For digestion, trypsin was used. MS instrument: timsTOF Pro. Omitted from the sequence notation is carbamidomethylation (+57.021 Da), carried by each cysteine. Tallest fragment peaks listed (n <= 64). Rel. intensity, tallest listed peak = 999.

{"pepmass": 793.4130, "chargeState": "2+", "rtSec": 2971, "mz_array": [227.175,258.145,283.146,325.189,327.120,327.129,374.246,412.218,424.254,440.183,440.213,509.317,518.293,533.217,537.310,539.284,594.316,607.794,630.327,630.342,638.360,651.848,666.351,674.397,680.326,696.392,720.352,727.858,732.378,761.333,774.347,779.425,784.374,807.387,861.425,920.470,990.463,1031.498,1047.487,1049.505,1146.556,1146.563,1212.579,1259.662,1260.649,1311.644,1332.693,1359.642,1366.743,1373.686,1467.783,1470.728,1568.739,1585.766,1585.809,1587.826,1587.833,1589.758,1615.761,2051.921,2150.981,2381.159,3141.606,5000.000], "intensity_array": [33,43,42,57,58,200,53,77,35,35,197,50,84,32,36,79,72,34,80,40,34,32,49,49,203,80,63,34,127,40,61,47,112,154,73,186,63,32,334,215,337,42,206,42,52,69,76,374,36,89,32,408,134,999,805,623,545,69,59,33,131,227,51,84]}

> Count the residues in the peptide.
Peptide length = 13 residues.

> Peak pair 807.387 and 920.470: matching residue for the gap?
A residue mass of 113.084, that of leucine or isoleucine (L/I), matches the observed gap of 113.083.

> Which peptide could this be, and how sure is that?
* LLFYELSSDKDQK [99%]

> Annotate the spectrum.
b(2) = 227.175, y(2)-17 = 258.145, b(3) = 374.246, int FYE = 440.183, y(4) = 518.293, b(4) = 537.310, a(5) = 638.360, b(5) = 666.351, y(11)^2+ = 680.326, y(6) = 720.352, y(12)-18^2+ = 727.858, b(6) = 779.425, y(7) = 807.387, y(8) = 920.470, y(9)-18 = 1031.498, y(9) = 1049.505, y(10) = 1212.579, b(11) = 1311.644, y(11) = 1359.642, precursor = 1585.809

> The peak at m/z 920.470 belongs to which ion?
m/z: 920.470 | Ion: y(8) | Description: the last 8 residues (LSSDKDQK), charge 1+

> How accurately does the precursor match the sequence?
The deviation from the calculated m/z of 793.4090 is +5.0 ppm.

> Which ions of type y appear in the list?
y4, y6, y7, y8, y9, y10 and y11.

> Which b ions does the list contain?
b2, b3, b4, b5, b6 and b11.